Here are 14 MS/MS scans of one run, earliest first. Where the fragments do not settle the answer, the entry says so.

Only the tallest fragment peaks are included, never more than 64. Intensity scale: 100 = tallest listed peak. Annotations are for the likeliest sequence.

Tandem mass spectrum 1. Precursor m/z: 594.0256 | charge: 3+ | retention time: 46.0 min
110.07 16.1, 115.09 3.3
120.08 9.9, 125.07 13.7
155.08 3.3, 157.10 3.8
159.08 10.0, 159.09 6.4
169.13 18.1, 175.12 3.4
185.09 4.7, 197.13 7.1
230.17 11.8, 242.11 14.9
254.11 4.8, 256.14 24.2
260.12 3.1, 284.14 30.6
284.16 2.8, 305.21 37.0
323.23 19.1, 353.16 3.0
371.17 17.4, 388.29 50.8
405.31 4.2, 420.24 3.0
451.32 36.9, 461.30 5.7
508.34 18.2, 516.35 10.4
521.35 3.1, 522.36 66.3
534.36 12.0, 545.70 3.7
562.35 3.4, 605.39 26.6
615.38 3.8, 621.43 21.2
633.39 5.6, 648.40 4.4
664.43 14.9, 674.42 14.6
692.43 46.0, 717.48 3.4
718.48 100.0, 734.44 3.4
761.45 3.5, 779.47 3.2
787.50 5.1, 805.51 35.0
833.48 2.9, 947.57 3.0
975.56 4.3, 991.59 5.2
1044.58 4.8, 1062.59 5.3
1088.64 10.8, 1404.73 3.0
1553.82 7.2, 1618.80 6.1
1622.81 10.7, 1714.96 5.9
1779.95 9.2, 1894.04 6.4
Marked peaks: 718.48 y4, 522.36 y2, 692.43 b4, 305.21 tag ion, 451.32 y1, 805.51 y5, 284.14 internal PW, 605.39 internal ATK[TMTpro], 256.14 internal PW-CO, 621.43 y3, 169.13 internal PV-CO, 371.17 internal PWS, 242.11 b3-H2O, 664.43 a4, 674.42 b4-H2O, 534.36 internal TK[TMTpro], 1088.64 y7, 516.35 internal TK[TMTpro]-H2O, 159.08 b2, 197.13 internal PV, 159.09 imm(W), 1062.59 b7, 991.59 y6, 787.50 y5-H2O, 1044.58 b7-H2O, 185.09 internal SP, 975.56 b6, 157.10 internal SP-CO, 260.12 b3, 947.57 a6, 353.16 internal PWS-H2O, 284.16 internal SPV
Likeliest peptide: SATK[TMTpro]PWSPVAK[TMTpro] (firm, 99%)
Formula: C70[13C]14H136N16[15N]4O21 | Species: Rattus norvegicus | Precursor neutral mass: 1779.055 Da

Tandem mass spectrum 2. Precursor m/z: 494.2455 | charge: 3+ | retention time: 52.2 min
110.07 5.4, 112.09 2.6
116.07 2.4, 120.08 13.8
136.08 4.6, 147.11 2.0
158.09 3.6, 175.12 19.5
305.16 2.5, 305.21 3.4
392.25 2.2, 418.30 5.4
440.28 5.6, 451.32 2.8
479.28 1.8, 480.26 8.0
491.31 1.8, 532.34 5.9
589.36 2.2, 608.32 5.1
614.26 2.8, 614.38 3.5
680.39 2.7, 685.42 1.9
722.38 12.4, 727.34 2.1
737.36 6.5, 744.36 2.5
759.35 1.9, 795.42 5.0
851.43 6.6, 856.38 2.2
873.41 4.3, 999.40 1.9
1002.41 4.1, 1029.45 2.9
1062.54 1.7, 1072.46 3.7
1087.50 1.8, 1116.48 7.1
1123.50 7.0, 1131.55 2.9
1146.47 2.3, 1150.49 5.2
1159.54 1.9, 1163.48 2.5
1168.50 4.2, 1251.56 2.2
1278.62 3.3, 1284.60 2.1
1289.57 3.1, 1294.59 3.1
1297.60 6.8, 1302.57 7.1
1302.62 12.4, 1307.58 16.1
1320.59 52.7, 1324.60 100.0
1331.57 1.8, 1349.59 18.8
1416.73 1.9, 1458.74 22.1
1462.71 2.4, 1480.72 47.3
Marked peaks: 1480.72 prec, 175.12 y1, 120.08 imm(F), 722.38 y6, 480.26 y4, 608.32 b3, 873.41 y7, 1072.46 y9-NH3, 158.09 y1-NH3, 305.21 tag ion, 1131.55 a8, 112.09 imm(R-NH3), 305.16 y2-NH3, 856.38 y7-NH3, 392.25 b1, 759.35 b4, 1159.54 b8, 479.28 b2
Likeliest peptide: [TMTpro]-SSEEIESAFR plus a sodium ion in place of a proton (+21.982 Da), site not determined (good, 90%)
Precursor neutral mass: 1479.715 Da

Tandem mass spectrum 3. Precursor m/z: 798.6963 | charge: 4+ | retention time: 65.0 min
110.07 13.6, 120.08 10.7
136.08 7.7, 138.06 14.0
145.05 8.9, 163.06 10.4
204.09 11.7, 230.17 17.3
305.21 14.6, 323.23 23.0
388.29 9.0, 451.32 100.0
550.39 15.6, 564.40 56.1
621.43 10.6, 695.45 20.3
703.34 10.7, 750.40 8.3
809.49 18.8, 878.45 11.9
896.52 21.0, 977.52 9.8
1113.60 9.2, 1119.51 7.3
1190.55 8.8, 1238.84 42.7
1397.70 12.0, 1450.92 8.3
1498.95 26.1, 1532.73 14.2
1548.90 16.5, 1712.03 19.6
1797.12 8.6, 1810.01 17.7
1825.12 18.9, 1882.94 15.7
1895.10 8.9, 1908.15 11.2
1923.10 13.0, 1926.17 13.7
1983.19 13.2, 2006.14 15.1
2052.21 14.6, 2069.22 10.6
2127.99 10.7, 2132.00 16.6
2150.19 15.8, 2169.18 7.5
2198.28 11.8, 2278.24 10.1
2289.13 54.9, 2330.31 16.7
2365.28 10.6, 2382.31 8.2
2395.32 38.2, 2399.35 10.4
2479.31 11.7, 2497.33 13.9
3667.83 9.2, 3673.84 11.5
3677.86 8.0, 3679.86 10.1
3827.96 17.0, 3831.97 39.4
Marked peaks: 451.32 y1, 564.40 y2, 1238.84 b3-H3PO4, 896.52 y5, 695.45 y3, 1712.03 b7-H3PO4, 1825.12 b8-H3PO4, 809.49 y4, 1810.01 b7, 1548.90 b5, 2150.19 b11-H2O, 2006.14 b9-H2O, 305.21 tag ion, 2497.33 b14, 1926.17 b9-H3PO4, 1983.19 b10-H3PO4, 1923.10 b8, 2198.28 b12-H3PO4, 2479.31 b14-H2O, 120.08 imm(F), 2365.28 b13-H2O, 2399.35 b14-H3PO4, 2278.24 b12-H2O, 1895.10 a8, 1450.92 b5-H3PO4
Likeliest peptide: [TMTpro]-K[TMTpro]K[TMTpro]S[Phospho]PDFNLTGSQSNMLK[TMTpro] (firm, 99%)
Formula: C113[13C]28H236N27[15N]8O42PS | Species: Rattus norvegicus | Precursor neutral mass: 3190.756 Da

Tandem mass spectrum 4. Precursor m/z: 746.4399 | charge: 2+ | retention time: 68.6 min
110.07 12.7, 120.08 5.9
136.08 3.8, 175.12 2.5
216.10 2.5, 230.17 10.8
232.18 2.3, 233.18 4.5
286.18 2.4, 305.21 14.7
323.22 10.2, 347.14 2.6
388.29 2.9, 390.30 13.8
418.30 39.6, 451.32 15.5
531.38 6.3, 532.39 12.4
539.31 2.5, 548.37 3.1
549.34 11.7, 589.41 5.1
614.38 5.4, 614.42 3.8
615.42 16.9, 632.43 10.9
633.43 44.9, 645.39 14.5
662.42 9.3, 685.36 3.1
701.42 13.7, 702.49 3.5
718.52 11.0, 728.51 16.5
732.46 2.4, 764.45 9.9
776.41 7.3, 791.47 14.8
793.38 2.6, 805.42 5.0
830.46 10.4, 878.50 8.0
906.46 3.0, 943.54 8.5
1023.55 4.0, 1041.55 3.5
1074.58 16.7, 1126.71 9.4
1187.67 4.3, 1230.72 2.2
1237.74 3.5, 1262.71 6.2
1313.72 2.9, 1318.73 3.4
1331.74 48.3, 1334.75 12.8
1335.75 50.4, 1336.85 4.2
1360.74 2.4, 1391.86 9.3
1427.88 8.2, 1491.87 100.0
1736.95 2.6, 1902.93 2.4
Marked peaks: 1491.87 prec, 418.30 b1, 1074.58 y6, 451.32 y1, 791.47 b4, 305.21 tag ion, 390.30 a1, 701.42 y3, 549.34 b2, 830.46 y4, 662.42 b3, 943.54 y5, 878.50 b5, 614.38 y2, 1023.55 b6-H2O, 136.08 imm(Y)
Likeliest peptide: [TMTpro]-IMLESYK[TMTpro] (firm, 99%)
Formula: C56[13C]14H116N10[15N]4O18S | Species: Rattus norvegicus | Precursor neutral mass: 1490.865 Da | Cleavage: one end was not made by the enzyme

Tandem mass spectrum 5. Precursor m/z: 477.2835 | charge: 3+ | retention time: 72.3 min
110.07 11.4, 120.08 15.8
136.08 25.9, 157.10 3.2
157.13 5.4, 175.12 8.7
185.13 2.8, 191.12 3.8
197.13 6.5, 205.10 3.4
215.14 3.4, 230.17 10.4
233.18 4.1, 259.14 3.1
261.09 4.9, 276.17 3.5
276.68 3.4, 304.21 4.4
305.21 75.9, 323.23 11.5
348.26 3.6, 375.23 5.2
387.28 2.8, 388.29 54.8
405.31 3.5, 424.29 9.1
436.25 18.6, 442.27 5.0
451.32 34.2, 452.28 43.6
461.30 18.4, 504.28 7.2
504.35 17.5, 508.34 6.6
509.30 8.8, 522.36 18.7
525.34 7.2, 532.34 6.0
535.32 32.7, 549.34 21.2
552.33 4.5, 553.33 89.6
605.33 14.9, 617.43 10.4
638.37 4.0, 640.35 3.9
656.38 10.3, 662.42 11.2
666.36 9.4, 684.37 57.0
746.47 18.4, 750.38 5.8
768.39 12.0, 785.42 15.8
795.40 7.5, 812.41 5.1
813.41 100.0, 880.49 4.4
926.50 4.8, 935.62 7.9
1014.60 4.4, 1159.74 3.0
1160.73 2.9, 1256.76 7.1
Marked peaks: no assignments
Likeliest peptide: none found
Precursor neutral mass: 1428.829 Da

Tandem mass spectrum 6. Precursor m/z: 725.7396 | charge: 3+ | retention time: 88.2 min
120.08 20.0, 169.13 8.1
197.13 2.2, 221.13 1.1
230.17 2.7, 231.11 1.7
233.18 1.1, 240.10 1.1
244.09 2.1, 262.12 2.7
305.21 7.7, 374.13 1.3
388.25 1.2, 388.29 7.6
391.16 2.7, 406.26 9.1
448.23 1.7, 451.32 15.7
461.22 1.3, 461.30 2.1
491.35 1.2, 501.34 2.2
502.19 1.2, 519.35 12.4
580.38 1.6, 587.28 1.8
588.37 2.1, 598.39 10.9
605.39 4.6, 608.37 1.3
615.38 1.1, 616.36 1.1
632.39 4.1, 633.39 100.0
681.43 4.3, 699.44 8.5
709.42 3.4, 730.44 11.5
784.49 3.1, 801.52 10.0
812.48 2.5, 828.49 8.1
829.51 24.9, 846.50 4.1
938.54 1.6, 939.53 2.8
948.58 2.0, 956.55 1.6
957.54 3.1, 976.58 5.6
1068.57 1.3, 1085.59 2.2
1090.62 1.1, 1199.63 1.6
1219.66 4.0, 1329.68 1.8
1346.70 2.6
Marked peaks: no assignments
Likeliest peptide: not identified
Precursor neutral mass: 2174.197 Da

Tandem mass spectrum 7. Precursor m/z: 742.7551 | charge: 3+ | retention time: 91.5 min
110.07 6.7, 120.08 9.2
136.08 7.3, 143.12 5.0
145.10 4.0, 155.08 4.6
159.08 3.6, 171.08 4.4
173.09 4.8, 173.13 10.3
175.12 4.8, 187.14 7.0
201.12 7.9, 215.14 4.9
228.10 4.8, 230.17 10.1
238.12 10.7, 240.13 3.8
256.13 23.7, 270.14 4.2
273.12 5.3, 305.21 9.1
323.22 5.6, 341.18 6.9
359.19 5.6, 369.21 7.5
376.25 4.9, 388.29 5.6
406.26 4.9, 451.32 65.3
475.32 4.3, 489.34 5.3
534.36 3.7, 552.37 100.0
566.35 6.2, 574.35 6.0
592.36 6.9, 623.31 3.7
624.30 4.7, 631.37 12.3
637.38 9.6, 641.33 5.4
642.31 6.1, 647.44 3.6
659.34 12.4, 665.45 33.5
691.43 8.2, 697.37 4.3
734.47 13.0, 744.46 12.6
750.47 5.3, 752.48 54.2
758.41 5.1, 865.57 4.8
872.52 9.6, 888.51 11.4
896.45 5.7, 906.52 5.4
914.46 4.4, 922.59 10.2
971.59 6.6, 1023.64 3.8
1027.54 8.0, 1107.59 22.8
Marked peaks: 552.37 y2, 451.32 y1, 752.48 y4, 665.45 y3, 256.13 b3-H2O, 734.47 y4-H2O, 659.34 b7, 173.13 internal LS-CO, 922.59 y6, 305.21 tag ion, 1027.54 b11-H2O, 201.12 internal LS, 369.21 b4-H2O, 187.14 internal TL-CO, 642.31 b7-NH3, 359.19 internal SSLA, 641.33 b7-H2O, 273.12 internal SNA, 758.41 b8, 215.14 internal TL, 865.57 y5, 173.09 b2, 155.08 b2-H2O, 914.46 b10-H2O, 145.10 a2, 1023.64 y7, 534.36 y2-H2O, 647.44 y3-H2O, 159.08 internal AS
Likeliest peptide: ATTLSNAVSSLASTGLSLTK[TMTpro] (firm, 99%)
Formula: C89[13C]7H169N23[15N]2O34 | Species: Rattus norvegicus | Precursor neutral mass: 2225.243 Da

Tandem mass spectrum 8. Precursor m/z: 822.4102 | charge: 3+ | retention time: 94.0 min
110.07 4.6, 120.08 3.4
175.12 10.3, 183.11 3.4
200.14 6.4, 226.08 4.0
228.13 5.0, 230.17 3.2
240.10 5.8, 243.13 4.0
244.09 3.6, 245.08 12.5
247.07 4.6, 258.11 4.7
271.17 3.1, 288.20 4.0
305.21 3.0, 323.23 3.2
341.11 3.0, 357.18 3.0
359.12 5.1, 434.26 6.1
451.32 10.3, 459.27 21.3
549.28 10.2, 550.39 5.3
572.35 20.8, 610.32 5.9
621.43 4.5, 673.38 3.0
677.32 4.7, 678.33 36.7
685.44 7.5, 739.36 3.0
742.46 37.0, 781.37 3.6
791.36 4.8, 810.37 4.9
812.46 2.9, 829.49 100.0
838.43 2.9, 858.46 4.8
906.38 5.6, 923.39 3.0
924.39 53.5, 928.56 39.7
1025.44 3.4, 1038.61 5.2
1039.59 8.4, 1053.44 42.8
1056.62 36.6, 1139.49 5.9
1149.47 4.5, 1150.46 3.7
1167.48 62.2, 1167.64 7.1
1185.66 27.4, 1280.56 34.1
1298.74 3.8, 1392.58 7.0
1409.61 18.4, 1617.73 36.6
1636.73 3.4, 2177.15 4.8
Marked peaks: 829.49 y8, 1167.48 b7, 924.39 b5, 1053.44 b6, 928.56 y9, 742.46 y7, 678.33 b3, 1056.62 y10, 1280.56 b8, 1185.66 y11, 459.27 y4, 572.35 y5, 1409.61 b9, 245.08 internal N[Deamidated]E, 175.12 y1, 549.28 b2, 1039.59 y10-NH3, 685.44 y6, 1392.58 b9-NH3, 200.14 internal NL-CO, 434.26 b1, 1139.49 a7, 240.10 internal EQ-H2O, 906.38 b5-H2O, 1038.61 y10-H2O, 359.12 internal DEN, 228.13 internal NL, 791.36 b4-H2O, 258.11 internal EQ, 247.07 internal MD, 1149.47 b7-H2O, 243.13 internal LE, 288.20 y2, 226.08 internal EN-H2O, 1298.74 y12, 1150.46 b7-NH3, 244.09 internal EN, 1025.44 a6, 1636.73 b11, 271.17 y2-NH3, 341.11 internal DEN-H2O, 305.21 tag ion, 357.18 internal ENL, 812.46 y8-NH3
Likeliest peptide: [TMTpro]-EN[Deamidated]EMDENLEQVSGIIGNLR (firm, 99%)
Formula: C96[13C]7H170N26[15N]2O39S | Species: Rattus norvegicus | Precursor neutral mass: 2464.209 Da

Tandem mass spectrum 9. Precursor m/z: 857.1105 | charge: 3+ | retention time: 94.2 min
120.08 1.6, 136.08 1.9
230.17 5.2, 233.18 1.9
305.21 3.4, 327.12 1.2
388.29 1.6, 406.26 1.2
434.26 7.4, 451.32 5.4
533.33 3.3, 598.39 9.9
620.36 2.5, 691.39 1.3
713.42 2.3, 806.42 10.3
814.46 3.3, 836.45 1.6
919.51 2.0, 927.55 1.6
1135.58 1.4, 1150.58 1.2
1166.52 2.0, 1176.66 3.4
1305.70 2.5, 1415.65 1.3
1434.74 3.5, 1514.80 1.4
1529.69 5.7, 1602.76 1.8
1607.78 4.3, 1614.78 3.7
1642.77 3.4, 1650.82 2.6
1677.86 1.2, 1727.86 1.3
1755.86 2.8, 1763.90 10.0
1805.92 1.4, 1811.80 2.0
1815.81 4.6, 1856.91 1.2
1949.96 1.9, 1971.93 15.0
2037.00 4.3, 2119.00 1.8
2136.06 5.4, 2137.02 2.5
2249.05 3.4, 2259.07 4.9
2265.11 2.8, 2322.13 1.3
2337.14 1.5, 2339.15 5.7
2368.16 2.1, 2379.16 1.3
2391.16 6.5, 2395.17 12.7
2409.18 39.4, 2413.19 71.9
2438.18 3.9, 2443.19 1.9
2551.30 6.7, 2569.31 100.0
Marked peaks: 2569.31 prec, 1971.93 b15, 806.42 b5, 1763.90 y12, 598.39 y2, 434.26 b1, 1529.69 b11, 451.32 y1, 2136.06 y16, 2037.00 y15, 1614.78 a12, 1434.74 y9, 305.21 tag ion, 1642.77 b12, 533.33 b2, 814.46 y4, 1755.86 b13, 1650.82 y11, 1305.70 y8, 620.36 b3, 713.42 y3, 919.51 b6, 1949.96 y14, 2119.00 b16, 927.55 y5, 120.08 imm(F), 1135.58 b8, 691.39 b4, 1727.86 a13, 1415.65 b10, 406.26 a1, 1856.91 b14
Likeliest peptide: [TMTpro]-EVSADLSEEENLLTDFK[TMTpro], carrying a sodium ion in place of a proton (+21.982 Da) at an undetermined site (good, 90%)
Species: Rattus norvegicus | Precursor neutral mass: 2568.310 Da

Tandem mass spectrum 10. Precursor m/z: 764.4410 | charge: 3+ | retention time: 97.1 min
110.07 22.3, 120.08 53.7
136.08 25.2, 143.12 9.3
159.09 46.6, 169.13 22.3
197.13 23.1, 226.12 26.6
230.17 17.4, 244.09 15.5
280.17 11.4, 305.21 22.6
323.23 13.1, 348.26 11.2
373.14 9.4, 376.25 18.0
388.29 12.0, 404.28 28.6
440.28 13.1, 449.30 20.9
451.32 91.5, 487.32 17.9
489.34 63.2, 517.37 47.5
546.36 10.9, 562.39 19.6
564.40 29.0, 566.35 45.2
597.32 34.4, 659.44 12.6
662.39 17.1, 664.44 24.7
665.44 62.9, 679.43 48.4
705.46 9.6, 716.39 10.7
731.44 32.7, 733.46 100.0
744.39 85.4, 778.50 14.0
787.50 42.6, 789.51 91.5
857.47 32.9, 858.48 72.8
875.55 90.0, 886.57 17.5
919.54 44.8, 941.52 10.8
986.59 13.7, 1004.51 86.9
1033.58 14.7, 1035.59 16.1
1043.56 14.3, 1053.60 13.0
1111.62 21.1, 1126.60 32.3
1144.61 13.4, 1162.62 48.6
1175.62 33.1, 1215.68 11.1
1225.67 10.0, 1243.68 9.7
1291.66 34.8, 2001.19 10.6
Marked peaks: 451.32 y1, 875.55 y5, 1004.51 b5, 744.39 b3, 858.48 b4 13C, 120.08 imm(F), 679.43 y3, 566.35 y2, 597.32 b2, 857.47 b4, 136.08 imm(Y), 305.21 tag ion, 778.50 y4, 986.59 y6-NH3, 440.28 a1, 1053.60 b6-CH4SO, 716.39 a3
Likeliest peptide: [TMTpro]-YEFLM[Oxidation]LGIQPVIDK[TMTpro] as its M+1 isotope (firm, 99%)
Formula: C95[13C]14H174N18[15N]4O28S | Precursor neutral mass: 2290.301 Da (M+1 peak)

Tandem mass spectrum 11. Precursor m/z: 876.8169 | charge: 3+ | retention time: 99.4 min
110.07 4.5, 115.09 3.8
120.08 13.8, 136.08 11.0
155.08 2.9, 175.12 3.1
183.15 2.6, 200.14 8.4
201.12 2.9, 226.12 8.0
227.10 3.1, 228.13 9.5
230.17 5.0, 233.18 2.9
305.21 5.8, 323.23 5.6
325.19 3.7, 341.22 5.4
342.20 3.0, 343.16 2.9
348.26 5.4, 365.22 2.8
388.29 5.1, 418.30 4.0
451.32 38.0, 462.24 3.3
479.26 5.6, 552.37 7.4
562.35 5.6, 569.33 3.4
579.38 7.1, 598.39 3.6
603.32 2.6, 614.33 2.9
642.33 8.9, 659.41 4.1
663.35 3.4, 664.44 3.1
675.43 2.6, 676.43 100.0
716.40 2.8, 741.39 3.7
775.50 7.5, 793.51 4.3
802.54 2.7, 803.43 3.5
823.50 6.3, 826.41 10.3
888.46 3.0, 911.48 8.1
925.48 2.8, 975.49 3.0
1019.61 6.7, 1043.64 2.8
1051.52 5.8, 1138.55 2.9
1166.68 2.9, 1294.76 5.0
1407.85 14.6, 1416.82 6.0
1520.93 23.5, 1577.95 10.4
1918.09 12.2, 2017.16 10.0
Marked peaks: 676.43 y3, 451.32 y1, 120.08 imm(F), 136.08 imm(Y), 228.13 b2, 642.33 internal PGPLNY, 200.14 a2, 226.12 internal PQ, 775.50 y4, 579.38 y2, 1416.82 y10, 305.21 tag ion, 479.26 internal PGPLN, 562.35 y2-NH3, 341.22 b3, 659.41 y3-NH3, 325.19 internal PLN, 803.43 b7, 569.33 b5, 342.20 internal LLD, 155.08 internal PG, 716.40 b6, 365.22 internal PGPL
Likeliest peptide: NLLDLFSPQPSPGPLNYVPQK[TMTpro] (firm, 99%)
Formula: C116[13C]7H191N27[15N]2O34 | Precursor neutral mass: 2627.429 Da

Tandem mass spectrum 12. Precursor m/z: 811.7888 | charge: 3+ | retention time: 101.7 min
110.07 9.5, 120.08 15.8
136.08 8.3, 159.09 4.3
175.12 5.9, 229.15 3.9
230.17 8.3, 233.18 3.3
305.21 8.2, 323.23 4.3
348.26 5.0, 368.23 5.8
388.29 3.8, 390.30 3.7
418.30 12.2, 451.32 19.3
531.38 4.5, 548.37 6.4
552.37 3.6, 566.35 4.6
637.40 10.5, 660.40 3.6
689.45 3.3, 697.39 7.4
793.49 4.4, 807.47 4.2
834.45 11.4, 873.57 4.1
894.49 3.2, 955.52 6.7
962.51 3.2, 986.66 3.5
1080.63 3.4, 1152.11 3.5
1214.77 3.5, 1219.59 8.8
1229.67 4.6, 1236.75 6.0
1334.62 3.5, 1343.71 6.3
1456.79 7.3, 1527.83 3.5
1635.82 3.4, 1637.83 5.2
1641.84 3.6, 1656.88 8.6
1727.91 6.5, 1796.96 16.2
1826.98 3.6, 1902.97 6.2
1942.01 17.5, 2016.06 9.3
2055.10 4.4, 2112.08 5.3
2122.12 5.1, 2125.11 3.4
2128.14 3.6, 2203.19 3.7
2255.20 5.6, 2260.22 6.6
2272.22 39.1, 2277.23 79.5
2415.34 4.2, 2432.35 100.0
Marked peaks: 451.32 y1, 1796.96 b14, 418.30 b1, 637.40 y2, 2016.06 y15, 1219.59 y7, 305.21 tag ion, 1902.97 y14, 531.38 b2, 159.09 imm(W), 873.57 b6, 390.30 a1, 1334.62 y8, 1214.77 b9, 986.66 b7, 689.45 b4
Likeliest peptide: [TMTpro]-ILGTLALIDQSETDWK[TMTpro] + a sodium ion in place of a proton (+21.982 Da) (site open) (good, 90%)
Species: Rattus norvegicus | Precursor neutral mass: 2432.345 Da

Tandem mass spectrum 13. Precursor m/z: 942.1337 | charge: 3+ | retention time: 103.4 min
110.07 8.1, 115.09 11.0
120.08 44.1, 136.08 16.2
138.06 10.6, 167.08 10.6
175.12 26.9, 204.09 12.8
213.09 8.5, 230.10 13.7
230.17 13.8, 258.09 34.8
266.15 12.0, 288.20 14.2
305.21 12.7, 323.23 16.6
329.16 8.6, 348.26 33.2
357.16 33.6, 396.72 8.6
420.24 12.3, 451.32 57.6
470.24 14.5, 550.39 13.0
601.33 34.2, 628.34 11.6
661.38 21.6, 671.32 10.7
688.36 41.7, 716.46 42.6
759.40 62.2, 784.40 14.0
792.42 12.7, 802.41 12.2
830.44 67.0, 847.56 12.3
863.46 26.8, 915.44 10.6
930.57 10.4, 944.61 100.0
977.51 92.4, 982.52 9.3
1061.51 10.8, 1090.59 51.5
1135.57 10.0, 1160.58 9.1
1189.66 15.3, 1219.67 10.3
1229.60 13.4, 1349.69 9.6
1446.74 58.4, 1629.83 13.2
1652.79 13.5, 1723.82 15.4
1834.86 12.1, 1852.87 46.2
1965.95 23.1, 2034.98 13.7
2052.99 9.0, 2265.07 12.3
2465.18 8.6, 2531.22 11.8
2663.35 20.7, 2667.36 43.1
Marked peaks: 977.51 y9, 830.44 y8, 759.40 y7, 1446.74 y13, 1090.59 y10, 120.08 imm(F), 688.36 y6, 258.09 internal PC[Carbamidomethyl], 601.33 y5, 357.16 internal PC[Carbamidomethyl]V, 175.12 y1, 1189.66 y11, 470.24 internal PC[Carbamidomethyl]VL, 288.20 y2, 784.40 b8-H2O, 230.10 internal PC[Carbamidomethyl]-CO, 1229.60 b12-H2O, 802.41 b8, 1061.51 b10, 671.32 b7-H2O, 915.44 b9-H2O, 1349.69 y12, 1160.58 b11
Likeliest peptide: TAGSVC[Carbamidomethyl]LLMQVSMPC[Carbamidomethyl]VLFAASPSELR (firm, 99%)
Formula: C121H202N32O37S4 | Species: Rattus norvegicus | Precursor neutral mass: 2823.379 Da

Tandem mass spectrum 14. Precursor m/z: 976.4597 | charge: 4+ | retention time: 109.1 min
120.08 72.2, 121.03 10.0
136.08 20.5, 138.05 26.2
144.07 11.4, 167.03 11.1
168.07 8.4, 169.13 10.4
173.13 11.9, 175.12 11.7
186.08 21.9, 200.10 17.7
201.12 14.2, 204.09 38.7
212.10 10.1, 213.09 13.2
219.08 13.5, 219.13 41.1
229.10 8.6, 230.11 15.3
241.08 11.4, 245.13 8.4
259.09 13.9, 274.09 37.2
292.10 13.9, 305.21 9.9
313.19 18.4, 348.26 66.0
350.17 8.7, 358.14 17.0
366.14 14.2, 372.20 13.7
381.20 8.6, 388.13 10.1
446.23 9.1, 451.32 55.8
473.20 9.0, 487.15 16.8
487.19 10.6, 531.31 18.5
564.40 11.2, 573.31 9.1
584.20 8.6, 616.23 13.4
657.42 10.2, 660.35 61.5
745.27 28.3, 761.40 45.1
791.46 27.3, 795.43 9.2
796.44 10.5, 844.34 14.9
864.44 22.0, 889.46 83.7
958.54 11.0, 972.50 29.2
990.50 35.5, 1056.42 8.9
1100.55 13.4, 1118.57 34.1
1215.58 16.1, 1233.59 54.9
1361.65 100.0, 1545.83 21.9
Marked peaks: 1361.65 b9, 889.46 b5, 120.08 imm(F), 660.35 b3, 1233.59 b8, 761.40 b4, 219.13 y2, 990.50 b6, 1118.57 b7, 972.50 b6-H2O, 745.27 internal PMEEEE, 531.31 b2, 313.19 internal IAQ, 200.10 internal QA, 358.14 internal PME, 1215.58 b8-H2O, 230.11 internal TQ, 201.12 y2-H2O, 259.09 internal EE, 219.08 internal MS, 616.23 internal PMEEE, 1100.55 b7-H2O, 241.08 internal EE-H2O, 487.19 internal PMEE, 388.13 internal EEE, 212.10 internal TQ-H2O, 305.21 tag ion, 573.31 y5-H2O, 473.20 internal QTQD, 350.17 y3, 229.10 internal PM
Likeliest peptide: [TMTpro]-PEETQTQDQPMEEEEVETFAFQAEIAQLMSL (good, 90%)
Formula: C162[13C]7H261N37[15N]2O62S2 | Species: Rattus norvegicus | Precursor neutral mass: 3901.810 Da | Cleavage: one end was not made by the enzyme

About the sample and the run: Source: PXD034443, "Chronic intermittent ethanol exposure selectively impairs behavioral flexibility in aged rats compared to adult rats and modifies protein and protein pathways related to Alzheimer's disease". Sample source (organism): Rattus norvegicus. Conditions of this sample: material: hippocampus; time: young adult (8 weeks old at start); tmt mix: ethanol gavage and water gavage rats; fraction: 13. Protein digestion was performed with trypsin. The instrument used was Q Exactive HF.